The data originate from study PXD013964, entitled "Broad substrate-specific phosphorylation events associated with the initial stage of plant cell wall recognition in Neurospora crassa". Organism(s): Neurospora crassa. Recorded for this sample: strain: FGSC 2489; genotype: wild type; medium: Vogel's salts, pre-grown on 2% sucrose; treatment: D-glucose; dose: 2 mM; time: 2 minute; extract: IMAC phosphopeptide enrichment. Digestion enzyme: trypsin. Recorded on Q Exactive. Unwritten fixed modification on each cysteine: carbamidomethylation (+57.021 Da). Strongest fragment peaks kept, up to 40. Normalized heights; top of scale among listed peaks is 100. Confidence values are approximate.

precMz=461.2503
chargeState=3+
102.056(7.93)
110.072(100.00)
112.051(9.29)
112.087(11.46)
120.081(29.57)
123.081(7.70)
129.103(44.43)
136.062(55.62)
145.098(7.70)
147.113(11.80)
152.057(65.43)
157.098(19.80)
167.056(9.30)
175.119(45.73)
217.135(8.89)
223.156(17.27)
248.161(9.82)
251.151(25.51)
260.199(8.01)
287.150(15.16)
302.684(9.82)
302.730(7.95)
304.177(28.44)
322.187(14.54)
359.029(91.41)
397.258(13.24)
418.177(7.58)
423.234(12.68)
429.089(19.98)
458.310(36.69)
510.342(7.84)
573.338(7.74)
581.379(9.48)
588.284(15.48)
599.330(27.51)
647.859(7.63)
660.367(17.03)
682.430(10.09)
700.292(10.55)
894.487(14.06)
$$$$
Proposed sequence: SPFRPHSDGLLR
Match probability: 0.99
Next best: n/a
Mods: none
Calculated mass: 1380.7262 Da
Precursor mass error: +2.1 ppm
Explained intensity: 36%
Species: Neurospora crassa
Cleavage: one end was not made by the enzyme
Peak annotations: 175.119 y1 | 458.310 y4 | 573.338 y5 | 660.367 y6 | 894.487 y8 | 599.330 y10 2+ | 647.859 y11 2+ | 157.098 a2 | 110.072 immonium H | 112.087 immonium R-NH3 | 120.081 immonium F